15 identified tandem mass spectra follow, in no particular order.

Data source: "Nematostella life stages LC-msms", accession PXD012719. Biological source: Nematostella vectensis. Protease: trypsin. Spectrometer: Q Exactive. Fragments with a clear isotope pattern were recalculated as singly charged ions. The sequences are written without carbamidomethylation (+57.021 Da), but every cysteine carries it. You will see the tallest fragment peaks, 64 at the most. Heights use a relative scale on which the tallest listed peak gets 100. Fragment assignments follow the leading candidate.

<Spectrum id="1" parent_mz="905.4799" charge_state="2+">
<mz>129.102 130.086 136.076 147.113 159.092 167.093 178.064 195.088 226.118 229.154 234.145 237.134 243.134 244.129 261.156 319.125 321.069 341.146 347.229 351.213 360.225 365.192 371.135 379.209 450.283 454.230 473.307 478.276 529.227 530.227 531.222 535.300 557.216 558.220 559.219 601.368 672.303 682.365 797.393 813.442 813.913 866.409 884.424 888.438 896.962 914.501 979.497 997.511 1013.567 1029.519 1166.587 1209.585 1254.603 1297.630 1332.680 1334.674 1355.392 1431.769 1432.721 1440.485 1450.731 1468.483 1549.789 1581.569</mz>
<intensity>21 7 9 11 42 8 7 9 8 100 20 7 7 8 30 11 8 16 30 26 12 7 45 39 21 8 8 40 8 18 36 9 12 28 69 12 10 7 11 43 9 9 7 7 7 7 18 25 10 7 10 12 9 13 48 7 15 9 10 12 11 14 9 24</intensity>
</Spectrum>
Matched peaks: y(1) +K at 147.113, y(2) +N at 261.156, y(3) +V at 360.225, y(4) +L at 473.307, y(5) +Q at 601.368, y(7) +PD at 813.442, y(9) +SL at 1013.567, y(12) +GFD at 1332.680, b(4) at 379.209, b(5) +V at 478.276, b(6) +G at 535.300, b(7) +F at 682.365, b(8) +D at 797.393, b(9) +S at 884.424, b(10) +L at 997.511, b(12) +PD at 1209.585, b(14) +QL at 1450.731, b(15) +V at 1549.789, y(1)-H2O at 129.102, y(1)-NH3 at 130.086, y(2)-NH3 at 244.129, b(9)-H2O at 866.409, b(10)-H2O at 979.497, b(14)-H2O at 1432.721, a(4) at 351.213, a(5) at 450.283, p-NH3^2 at 896.962, int(PDQ) at 341.146, int(AGHV) at 365.192, int(LPDQ) at 454.230
Putative peptide: LAGHVGFDSLPDQLVNK
Probability correct: 0.99
Cleavages seen: 12 of 16; Precursor neutral mass: 1808.945 Da

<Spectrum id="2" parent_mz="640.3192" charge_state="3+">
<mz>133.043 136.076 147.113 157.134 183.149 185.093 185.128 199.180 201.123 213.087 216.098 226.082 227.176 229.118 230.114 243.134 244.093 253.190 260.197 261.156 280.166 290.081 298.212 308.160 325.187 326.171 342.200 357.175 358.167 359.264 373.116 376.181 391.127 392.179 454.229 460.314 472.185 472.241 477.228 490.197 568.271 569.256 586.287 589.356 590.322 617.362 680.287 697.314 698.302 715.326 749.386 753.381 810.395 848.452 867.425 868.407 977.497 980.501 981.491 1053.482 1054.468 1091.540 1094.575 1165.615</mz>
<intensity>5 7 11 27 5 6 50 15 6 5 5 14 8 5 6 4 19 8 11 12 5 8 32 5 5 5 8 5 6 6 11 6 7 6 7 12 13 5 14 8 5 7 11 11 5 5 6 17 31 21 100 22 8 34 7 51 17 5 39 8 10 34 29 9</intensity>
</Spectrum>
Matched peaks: y(1) +K at 147.113, y(2) +L at 260.197, y(3) +V at 359.264, y(4) +T at 460.314, y(5) +E at 589.356, y(6) +C at 749.386, y(7) +V at 848.452, y(8) +E at 977.497, y(9) +N at 1091.540, b(2) +QT at 230.114, b(4) +IE at 472.241, b(5) +N at 586.287, b(6) +E at 715.326, b(2)-NH3 at 213.087, b(3)-H2O at 325.187, b(3)-NH3 at 326.171, b(4)-H2O at 454.229, b(5)-H2O at 568.271, b(5)-NH3 at 569.256, b(6)-H2O at 697.314, b(6)-NH3 at 698.302, b(7)-H2O at 810.395, b(9)-H2O at 1053.482, b(9)-NH3 at 1054.468, int(TV) at 201.123, int(EN-CO) at 216.098, int(EN-H2O) at 226.082, int(EV) at 229.118, int(IE) at 243.134, int(EN) at 244.093, int(CE) at 290.081, int(IEN) at 357.175, int(CET-H2O) at 373.116, int(CET) at 391.127, int(VCET) at 490.197, imm(C(cam)) at 133.043
Putative peptide: QTIENELNEVCETVLK
Probability correct: 0.99
Cleavages seen: 13 of 15; Precursor neutral mass: 1917.936 Da

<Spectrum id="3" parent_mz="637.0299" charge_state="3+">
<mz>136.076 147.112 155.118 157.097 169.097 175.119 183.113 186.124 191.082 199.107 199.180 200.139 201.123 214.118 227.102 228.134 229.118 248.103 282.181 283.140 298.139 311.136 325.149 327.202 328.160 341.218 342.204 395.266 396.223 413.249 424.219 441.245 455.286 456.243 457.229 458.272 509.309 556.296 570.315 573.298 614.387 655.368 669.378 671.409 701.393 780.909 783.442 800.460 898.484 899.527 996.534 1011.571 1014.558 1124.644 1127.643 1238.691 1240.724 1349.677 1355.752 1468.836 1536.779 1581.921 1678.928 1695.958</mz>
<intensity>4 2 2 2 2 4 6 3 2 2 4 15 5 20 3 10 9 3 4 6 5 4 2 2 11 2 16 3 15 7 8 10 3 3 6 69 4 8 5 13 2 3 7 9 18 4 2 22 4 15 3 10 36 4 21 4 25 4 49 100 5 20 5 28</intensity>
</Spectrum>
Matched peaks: y(1) +R at 175.119, y(4) +PVS at 458.272, y(5) +D at 573.298, y(6) +K at 701.393, y(7) +V at 800.460, y(8) +V at 899.527, y(9) +D at 1014.558, y(10) +L at 1127.643, y(11) +L at 1240.724, y(12) +D at 1355.752, y(13) +I at 1468.836, y(14) +I at 1581.921, y(15) +N at 1695.958, b(3) +GGV at 214.118, b(4) +N at 328.160, b(5) +I at 441.245, y(7)-NH3 at 783.442, y(12)-H2O^2 at 669.378, y(15)-NH3 at 1678.928, b(4)-NH3 at 311.136, b(5)-NH3 at 424.219, a(3) at 186.124, a(5) at 413.249, int(GV) at 157.097, int(NI-CO) at 200.139, int(ID-CO) at 201.123, int(NI) at 228.134, int(ID) at 229.118, int(VNI) at 327.202, int(NII) at 341.218, int(IID) at 342.204, int(IIDL) at 455.286, int(NIID) at 456.243, int(DLLD) at 457.229
Putative peptide: GGVNIIDLLDVVKDPVSR
Probability correct: 0.99
Cleavages seen: 13 of 17; Precursor neutral mass: 1908.068 Da

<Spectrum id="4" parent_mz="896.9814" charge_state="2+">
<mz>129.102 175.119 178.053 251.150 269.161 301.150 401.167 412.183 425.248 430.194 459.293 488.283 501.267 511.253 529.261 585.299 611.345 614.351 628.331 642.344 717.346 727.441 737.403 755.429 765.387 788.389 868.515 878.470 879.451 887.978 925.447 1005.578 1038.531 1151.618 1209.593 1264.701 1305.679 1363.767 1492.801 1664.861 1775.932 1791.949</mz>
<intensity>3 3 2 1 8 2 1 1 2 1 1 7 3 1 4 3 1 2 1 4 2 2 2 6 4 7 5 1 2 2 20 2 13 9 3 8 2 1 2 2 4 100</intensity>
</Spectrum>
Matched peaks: y(1) +R at 175.119, y(4) +IAE at 488.283, y(6) +ND at 717.346, y(7) +A at 788.389, y(8) +H at 925.447, y(9) +I at 1038.531, y(10) +L at 1151.618, y(11) +L at 1264.701, y(12) +V at 1363.767, y(13) +E at 1492.801, y(15) +GD at 1664.861, b(3) +KGD at 301.150, b(4) +E at 430.194, b(5) +V at 529.261, b(6) +L at 642.344, b(7) +L at 755.429, b(8) +I at 868.515, b(9) +H at 1005.578, b(12) +AND at 1305.679, y(5)-H2O at 585.299, b(4)-H2O at 412.183, b(5)-H2O at 511.253, a(5) at 501.267, a(6) at 614.351, p-H2O^2 at 887.978, int(IH) at 251.150, int(GDEV) at 401.167
Putative peptide: KGDEVLLIHANDIAER
Probability correct: 0.99
Cleavages seen: 11 of 15; Precursor neutral mass: 1791.948 Da

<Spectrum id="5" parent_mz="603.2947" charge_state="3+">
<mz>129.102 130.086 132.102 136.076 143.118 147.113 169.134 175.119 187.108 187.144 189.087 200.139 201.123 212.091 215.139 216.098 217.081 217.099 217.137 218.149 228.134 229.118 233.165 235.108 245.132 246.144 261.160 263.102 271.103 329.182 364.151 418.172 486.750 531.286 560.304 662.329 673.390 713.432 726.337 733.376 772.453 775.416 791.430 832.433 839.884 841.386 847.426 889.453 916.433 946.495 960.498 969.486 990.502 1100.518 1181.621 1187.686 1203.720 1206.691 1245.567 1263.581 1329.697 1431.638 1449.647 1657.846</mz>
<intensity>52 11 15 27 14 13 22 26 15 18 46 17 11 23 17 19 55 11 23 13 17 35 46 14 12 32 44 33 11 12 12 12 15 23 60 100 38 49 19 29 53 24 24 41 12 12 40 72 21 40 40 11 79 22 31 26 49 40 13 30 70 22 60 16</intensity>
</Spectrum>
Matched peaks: y(1) +I at 132.102, y(2) +N at 246.144, b(8) at 916.433, b(10) +PS at 1100.518, b(11) +Y at 1263.581, b(13) +EG at 1449.647, y(2)-NH3 at 229.118, b(4)-NH3^2 at 228.134, b(11)-H2O at 1245.567, b(13)-H2O at 1431.638, imm(Y) at 136.076
Putative peptide: KQSKEEDAPSYEGINI
Probability correct: 0.90
Cleavages seen: 6 of 15; Precursor neutral mass: 1806.862 Da

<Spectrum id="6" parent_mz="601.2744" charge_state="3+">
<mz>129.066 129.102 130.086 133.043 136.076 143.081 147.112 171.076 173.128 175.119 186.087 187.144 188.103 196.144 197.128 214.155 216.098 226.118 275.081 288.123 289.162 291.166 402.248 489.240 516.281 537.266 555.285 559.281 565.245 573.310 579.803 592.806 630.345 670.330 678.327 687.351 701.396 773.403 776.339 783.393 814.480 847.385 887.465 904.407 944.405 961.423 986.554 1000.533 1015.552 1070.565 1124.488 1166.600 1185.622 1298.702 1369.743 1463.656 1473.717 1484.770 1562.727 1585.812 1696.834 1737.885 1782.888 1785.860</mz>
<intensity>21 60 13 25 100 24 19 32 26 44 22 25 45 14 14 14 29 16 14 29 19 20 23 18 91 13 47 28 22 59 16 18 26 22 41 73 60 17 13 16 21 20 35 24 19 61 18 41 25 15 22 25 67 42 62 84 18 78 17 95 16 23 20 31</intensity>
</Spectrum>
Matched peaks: y(1) +R at 175.119, y(2) +N at 289.162, y(3) +L at 402.248, y(4) +N at 516.281, y(5) +G at 573.310, y(6) +N at 687.351, y(7) +C at 847.385, y(8) +G at 904.407, y(9) +G at 961.423, y(10) +Y at 1124.488, b(4) at 565.245, b(5) +I at 678.327, y(6)-NH3 at 670.330, y(9)-NH3 at 944.405, a(1) at 133.043, int(GGC) at 275.081, imm(Y) at 136.076
Putative peptide: CKEFIYGGCNGNLNR
Probability correct: 0.98
Cleavages seen: 11 of 14; Precursor neutral mass: 1800.801 Da

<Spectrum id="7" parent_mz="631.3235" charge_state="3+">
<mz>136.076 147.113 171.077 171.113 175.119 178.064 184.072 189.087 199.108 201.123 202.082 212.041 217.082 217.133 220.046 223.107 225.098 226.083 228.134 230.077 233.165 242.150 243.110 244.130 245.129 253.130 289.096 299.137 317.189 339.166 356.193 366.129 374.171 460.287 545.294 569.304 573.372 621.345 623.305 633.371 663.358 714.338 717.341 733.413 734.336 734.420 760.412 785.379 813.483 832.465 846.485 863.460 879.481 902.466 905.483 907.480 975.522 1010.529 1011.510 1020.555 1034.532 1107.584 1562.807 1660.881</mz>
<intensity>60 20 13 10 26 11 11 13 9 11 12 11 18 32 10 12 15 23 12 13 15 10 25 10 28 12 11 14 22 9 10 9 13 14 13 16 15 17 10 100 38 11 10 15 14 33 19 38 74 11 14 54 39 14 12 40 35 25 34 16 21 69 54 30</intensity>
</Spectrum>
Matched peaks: y(1) +R at 175.119, y(5) at 633.371, y(5)^2 at 317.189, y(6) +T at 734.420, y(7) +E at 863.460, y(8) +F at 1010.529, y(9) +P at 1107.584, b(2) +TD at 217.082, b(7) at 714.338, b(8) +A at 785.379, y(9)-H2O^2 at 545.294, a(2) at 189.087, int(PFE) at 374.171, imm(Y) at 136.076
Putative peptide: TDSKGPQAPFETPYVVR
Probability correct: 0.99
Cleavages seen: 8 of 16; Precursor neutral mass: 1890.949 Da

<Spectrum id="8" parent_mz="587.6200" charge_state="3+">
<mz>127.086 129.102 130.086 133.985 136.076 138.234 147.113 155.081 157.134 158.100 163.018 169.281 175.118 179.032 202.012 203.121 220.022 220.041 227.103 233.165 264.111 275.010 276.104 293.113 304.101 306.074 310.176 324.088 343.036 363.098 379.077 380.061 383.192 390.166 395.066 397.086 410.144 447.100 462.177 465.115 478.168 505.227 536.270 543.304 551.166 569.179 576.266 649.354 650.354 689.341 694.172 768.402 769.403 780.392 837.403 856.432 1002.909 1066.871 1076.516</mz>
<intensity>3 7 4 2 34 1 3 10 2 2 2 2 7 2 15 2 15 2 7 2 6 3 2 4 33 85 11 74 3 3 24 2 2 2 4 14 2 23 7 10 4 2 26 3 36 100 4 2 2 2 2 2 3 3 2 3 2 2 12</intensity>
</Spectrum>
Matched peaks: y(1) +K at 147.113, y(2) +Y at 310.176, y(4) +PE at 536.270, y(5) +L at 649.354, y(6) +M at 780.392, b(4) at 505.227, b(5) +A at 576.266, b(6) +I at 689.341, y(1)-H2O at 129.102, y(1)-NH3 at 130.086, a(2) at 233.165, imm(Y) at 136.076
Putative peptide: LFEDAIYEMLPEYK
Probability correct: 0.90
Cleavages seen: 8 of 13; Precursor neutral mass: 1759.838 Da

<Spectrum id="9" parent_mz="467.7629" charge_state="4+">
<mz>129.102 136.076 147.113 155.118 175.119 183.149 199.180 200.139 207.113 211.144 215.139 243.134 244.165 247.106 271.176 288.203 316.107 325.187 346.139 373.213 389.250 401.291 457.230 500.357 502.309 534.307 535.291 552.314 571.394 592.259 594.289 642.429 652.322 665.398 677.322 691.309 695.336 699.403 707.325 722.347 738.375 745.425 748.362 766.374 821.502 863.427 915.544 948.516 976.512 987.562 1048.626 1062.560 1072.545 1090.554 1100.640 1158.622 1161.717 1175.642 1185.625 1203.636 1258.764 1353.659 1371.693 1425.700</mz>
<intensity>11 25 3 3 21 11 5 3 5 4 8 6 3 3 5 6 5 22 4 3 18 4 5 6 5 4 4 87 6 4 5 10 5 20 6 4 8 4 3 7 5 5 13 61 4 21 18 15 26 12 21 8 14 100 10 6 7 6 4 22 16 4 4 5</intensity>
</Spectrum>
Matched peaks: y(1) +R at 175.119, y(2) +L at 288.203, y(3) +T at 389.250, y(4) +Y at 552.314, y(5) +L at 665.398, b(3) +RYH at 457.230, b(4) +H at 594.289, b(5) +T at 695.336, b(6) +A at 766.374, b(7) +P at 863.427, b(8) +I at 976.512, b(9) +N at 1090.554, b(10) +L at 1203.636, y(2)-NH3 at 271.176, y(4)-H2O at 534.307, y(4)-NH3 at 535.291, b(5)-H2O at 677.322, b(6)-H2O at 748.362, b(9)-H2O at 1072.545, b(10)-H2O at 1185.625, a(6) at 738.375, a(8) at 948.516, a(9) at 1062.560, a(10) at 1175.642, int(PI-CO) at 183.149, int(PI) at 211.144, int(TL) at 215.139, int(PIN) at 325.187, imm(Y) at 136.076
Putative peptide: RYHHTAPINLLYTLR
Probability correct: 0.99
Cleavages seen: 12 of 14; Precursor neutral mass: 1867.022 Da

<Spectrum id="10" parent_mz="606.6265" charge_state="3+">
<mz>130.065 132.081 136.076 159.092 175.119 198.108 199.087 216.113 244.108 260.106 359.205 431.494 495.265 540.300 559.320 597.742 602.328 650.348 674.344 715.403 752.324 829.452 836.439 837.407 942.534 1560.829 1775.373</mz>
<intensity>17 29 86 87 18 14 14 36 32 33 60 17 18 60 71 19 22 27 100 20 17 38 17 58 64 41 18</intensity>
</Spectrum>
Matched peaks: y(1) +R at 175.119, y(3) +SP at 359.205, y(5) +TV at 559.320, y(6) +D at 674.344, y(7) +Y at 837.407, b(2) +GW at 244.108, a(2) at 216.113, imm(Y) at 136.076, imm(W) at 159.092
Putative peptide: GWFGLSFWYDTVSPR
Probability correct: 0.90
Cleavages seen: 6 of 14; Precursor neutral mass: 1816.858 Da

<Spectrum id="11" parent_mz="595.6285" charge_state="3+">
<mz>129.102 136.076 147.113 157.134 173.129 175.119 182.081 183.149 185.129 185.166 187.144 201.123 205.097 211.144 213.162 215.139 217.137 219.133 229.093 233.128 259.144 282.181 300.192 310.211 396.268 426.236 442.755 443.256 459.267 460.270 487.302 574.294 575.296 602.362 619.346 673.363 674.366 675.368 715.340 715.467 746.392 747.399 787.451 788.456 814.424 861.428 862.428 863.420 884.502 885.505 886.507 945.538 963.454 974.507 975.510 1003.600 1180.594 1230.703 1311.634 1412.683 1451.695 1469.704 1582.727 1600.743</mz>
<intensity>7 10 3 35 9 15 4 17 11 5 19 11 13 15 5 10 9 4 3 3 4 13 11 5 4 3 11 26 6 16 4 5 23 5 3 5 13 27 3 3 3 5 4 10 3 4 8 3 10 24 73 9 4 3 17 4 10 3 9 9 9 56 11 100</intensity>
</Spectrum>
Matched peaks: y(1) +R at 175.119, y(9) at 1180.594, y(10) +M at 1311.634, y(11) +T at 1412.683, y(12) +G at 1469.704, y(13) +M at 1600.743, b(2) +AI at 185.129, y(7)-NH3 at 963.454, y(12)-H2O at 1451.695, y(13)-H2O at 1582.727, a(2) at 157.134, imm(Y) at 136.076
Putative peptide: AIMGTMTVEEIYRDR
Probability correct: 0.90
Cleavages seen: 6 of 14; Precursor neutral mass: 1783.864 Da

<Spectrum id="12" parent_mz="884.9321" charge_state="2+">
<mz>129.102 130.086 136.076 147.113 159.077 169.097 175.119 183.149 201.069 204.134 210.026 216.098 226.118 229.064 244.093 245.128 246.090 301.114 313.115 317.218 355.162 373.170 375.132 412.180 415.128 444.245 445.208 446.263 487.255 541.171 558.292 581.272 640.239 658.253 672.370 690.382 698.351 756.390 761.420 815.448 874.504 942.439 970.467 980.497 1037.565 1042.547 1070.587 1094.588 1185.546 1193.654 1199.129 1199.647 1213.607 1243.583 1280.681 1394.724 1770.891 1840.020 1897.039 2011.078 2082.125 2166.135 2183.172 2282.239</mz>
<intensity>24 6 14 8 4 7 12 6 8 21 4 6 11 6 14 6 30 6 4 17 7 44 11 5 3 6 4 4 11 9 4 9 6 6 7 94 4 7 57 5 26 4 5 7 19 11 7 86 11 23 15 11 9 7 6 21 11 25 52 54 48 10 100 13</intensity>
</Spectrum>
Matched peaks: y(1) +K at 147.113, y(2) +G at 204.134, y(3) +I at 317.218, y(4) +E at 446.263, y(6) +PF at 690.382, y(7) +A at 761.420, y(8) +I at 874.504, y(9) +Y at 1037.565, y(10) +G at 1094.588, y(11) +V at 1193.654, y(12) +S at 1280.681, y(14) +GG at 1394.724, b(2) +MN at 246.090, b(3) +E at 375.132, y(1)-H2O at 129.102, y(1)-NH3 at 130.086, y(6)-H2O at 672.370, b(2)-NH3 at 229.064, b(4)-NH3 at 415.128, b(7)-NH3 at 658.253, int(AP) at 169.097, int(NE-CO) at 216.098, int(NE) at 244.093, int(PF) at 245.128, int(NEG) at 301.114, int(APFE) at 445.208, int(PFEI) at 487.255, imm(Y) at 136.076
Putative peptide: MNEGGSVGYIAPFEIGK
Probability correct: 0.99
Cleavages seen: 13 of 16; Precursor neutral mass: 1767.850 Da

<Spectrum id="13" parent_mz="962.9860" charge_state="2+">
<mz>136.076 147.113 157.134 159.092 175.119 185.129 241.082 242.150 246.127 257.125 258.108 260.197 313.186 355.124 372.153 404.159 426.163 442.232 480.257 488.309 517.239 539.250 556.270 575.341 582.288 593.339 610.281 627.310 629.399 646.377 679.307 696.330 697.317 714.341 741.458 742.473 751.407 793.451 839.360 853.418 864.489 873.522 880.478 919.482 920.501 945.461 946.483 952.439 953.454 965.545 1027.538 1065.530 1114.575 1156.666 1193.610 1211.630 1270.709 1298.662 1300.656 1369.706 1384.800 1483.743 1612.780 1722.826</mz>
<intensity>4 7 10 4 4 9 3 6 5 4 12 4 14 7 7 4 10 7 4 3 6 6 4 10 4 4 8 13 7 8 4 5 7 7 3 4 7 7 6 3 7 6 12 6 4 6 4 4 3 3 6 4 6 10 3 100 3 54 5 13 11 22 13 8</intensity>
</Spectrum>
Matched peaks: y(1) +K at 147.113, y(2) +I at 260.197, y(4) +DL at 488.309, y(5) +S at 575.341, y(6) +A at 646.377, y(7) +F at 793.451, y(8) +S at 880.478, y(9) +F at 1027.538, y(10) +S at 1114.575, y(11) +P at 1211.630, y(12) +S at 1298.662, y(13) +A at 1369.706, y(14) +N at 1483.743, y(15) +E at 1612.780, b(2) +AL at 185.129, b(3) +Q at 313.186, b(4) +E at 442.232, b(5) +N at 556.270, b(6) +A at 627.310, b(7) +S at 714.341, y(11)-H2O at 1193.610, y(16)-H2O at 1722.826, b(5)-NH3 at 539.250, b(6)-NH3 at 610.281, b(7)-H2O at 696.330, b(7)-NH3 at 697.317, a(2) at 157.134, int(LQ) at 242.150, int(QE) at 258.108, int(QEN) at 372.153
Putative peptide: ALQENASPSFSFASDLIK
Probability correct: 0.99
Cleavages seen: 15 of 17; Precursor neutral mass: 1923.957 Da

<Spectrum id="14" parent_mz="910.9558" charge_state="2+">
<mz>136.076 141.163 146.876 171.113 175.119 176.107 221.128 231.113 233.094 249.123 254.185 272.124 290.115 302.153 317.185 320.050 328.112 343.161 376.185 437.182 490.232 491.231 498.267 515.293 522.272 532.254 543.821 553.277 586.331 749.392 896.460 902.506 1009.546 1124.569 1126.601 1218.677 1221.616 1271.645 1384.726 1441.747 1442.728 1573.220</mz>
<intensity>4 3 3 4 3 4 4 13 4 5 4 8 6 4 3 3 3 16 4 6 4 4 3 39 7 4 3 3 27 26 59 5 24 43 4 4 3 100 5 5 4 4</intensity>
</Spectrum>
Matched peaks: y(1) +R at 175.119, y(5) at 515.293, y(6) +A at 586.331, y(7) +Y at 749.392, y(8) +F at 896.460, y(9) +I at 1009.546, y(10) +D at 1124.569, y(11) +F at 1271.645, y(12) +I at 1384.726, y(13) +G at 1441.747, b(2) +FT at 249.123, b(4) +MG at 437.182, y(5)-NH3 at 498.267, b(2)-H2O at 231.113, b(5)-H2O at 532.254, a(2) at 221.128, int(GI) at 171.113, int(TM) at 233.094, int(TMG) at 290.115, int(MGI) at 302.153, int(IFD) at 376.185, imm(Y) at 136.076
Putative peptide: FTMGIFDIFYAPSVGR
Probability correct: 0.99
Cleavages seen: 11 of 15; Precursor neutral mass: 1819.897 Da

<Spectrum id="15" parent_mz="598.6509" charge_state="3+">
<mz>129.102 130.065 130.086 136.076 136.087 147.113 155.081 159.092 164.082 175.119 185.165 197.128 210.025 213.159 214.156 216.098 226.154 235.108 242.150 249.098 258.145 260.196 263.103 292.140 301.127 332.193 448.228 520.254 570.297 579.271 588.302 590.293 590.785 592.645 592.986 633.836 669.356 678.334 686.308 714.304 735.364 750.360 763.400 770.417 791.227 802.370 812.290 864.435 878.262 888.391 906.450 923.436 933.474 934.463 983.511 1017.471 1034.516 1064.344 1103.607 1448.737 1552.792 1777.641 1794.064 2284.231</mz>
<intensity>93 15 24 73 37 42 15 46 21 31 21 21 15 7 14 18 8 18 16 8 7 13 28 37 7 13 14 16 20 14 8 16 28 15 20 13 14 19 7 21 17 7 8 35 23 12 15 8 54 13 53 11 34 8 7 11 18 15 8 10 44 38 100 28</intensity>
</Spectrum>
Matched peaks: y(1) +R at 175.119, y(9) at 1103.607, y(10)^2 +Y at 633.836, y(11)^2 +A at 669.356, y(13) +SQ at 1552.792, b(2) +QI at 242.150, y(12)-NH3 at 1448.737, b(7)-H2O at 802.370, a(2) at 214.156, p-H2O^3 at 592.645, imm(Y) at 136.076
Putative peptide: QISQAYEVLSDEKKR
Probability correct: 0.90
Cleavages seen: 5 of 14; Precursor neutral mass: 1792.931 Da